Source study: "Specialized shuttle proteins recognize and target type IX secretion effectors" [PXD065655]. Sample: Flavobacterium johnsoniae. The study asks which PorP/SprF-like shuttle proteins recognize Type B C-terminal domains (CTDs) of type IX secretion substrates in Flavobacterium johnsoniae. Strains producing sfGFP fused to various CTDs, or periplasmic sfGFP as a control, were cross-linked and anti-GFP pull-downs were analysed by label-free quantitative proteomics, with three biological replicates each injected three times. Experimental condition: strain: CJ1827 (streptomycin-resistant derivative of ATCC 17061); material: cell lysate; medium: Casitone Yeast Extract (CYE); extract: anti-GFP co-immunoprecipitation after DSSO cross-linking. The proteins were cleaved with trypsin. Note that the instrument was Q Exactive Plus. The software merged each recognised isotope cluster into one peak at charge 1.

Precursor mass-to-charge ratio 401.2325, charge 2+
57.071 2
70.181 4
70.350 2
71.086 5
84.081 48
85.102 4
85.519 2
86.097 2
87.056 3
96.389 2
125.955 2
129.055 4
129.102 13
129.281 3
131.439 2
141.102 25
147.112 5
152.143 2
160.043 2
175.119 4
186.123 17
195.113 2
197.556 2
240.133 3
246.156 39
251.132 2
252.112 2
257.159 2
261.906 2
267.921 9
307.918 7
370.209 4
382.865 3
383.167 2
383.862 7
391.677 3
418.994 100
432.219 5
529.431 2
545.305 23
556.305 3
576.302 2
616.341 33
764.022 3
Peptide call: K[Carbamidomethyl]AIADAR (low); or [Carbamidomethyl]-KAIADAR (low)
The peaks do not settle the modification site.
Source protein: Tetratricopeptide repeat-containing protein (SAMN05444388_105333, A0A1M5PDG3)
Taxon: Flavobacterium johnsoniae
Identified fragments for the leading candidate: {"86.097": "imm(L/I)", "175.119": "y1", "240.133": "b2-NH3", "246.156": "y2", "257.159": "b2", "432.219": "y4", "545.305": "y5", "556.305": "b5", "616.341": "y6"}